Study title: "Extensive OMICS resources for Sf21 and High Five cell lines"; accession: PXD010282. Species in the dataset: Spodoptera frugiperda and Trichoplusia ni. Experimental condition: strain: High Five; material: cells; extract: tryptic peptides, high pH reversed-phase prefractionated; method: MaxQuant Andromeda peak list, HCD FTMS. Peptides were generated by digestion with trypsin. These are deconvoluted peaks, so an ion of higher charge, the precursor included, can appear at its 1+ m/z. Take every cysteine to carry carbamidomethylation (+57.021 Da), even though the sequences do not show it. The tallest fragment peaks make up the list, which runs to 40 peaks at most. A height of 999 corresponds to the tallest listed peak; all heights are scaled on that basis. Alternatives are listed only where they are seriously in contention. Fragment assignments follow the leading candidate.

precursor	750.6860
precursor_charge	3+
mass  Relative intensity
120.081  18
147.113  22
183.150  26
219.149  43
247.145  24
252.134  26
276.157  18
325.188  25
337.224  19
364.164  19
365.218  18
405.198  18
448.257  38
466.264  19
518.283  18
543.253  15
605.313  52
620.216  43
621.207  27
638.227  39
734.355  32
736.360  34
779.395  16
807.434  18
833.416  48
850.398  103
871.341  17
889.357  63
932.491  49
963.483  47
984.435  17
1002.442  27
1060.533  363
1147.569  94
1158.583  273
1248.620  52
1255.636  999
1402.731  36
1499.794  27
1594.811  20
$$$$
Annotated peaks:
| m/z | ion |
|---|---|
| 147.113 | y1+ +K |
| 276.157 | y2+ +E |
| 405.198 | y3+ +E |
| 518.283 | y4+ +I |
| 605.313 | y5+ +S |
| 736.360 | y6+ +M |
| 850.398 | y7+ +N |
| 963.483 | y8+ +L |
| 1060.533 | y9+ +P |
| 1147.569 | y10+ +S |
| 1248.620 | y11+ +T |
| 638.227 | b6+ |
| 889.357 | b9+ +PPG |
| 1002.442 | b10+ +L |
| 1594.811 | y15-H2O+ |
| 620.216 | b6-H2O+ |
| 621.207 | b6-NH3+ |
| 871.341 | b9-H2O+ |
| 984.435 | b10-H2O+ |
| 252.134 | PPG internal |
| 325.188 | PLN internal |
| 365.218 | PPGL internal |
| 466.264 | PPGLT internal |
Best match: QMSM[Oxidation]GSPPGLTSPLNMSIEEK
P(correct): 55%
Next best: QM[Oxidation]SMGSPPGLTSPLNMSIEEK [40%]
Measured neutral mass: 2249.036 Da